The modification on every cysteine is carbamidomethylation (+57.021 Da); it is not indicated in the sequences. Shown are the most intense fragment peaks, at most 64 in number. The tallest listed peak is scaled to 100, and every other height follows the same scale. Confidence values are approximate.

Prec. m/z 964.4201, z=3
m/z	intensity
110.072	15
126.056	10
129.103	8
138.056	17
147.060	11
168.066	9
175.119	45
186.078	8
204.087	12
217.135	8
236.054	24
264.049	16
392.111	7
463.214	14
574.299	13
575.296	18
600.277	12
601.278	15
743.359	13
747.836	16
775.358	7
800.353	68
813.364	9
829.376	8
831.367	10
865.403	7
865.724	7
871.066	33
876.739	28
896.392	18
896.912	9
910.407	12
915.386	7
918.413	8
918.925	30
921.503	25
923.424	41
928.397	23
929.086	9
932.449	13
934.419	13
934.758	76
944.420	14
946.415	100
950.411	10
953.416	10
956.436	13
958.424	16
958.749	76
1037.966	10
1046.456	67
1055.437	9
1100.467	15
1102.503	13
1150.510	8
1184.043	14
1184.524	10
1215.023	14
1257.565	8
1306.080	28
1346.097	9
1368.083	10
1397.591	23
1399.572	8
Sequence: not identified
Neutral mass: 2890.238 Da

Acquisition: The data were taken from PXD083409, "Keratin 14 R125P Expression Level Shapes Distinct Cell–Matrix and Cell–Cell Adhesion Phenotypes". Taxonomy: Homo sapiens. Recorded for this sample: material: integrin adhesion complexes from keratinocytes; time: 72 h culture; extract: DTBP-crosslinked integrin adhesion complex isolation, in-gel trypsin digestion. Digestion protease: trypsin. MS/MS acquired on Q Exactive HF.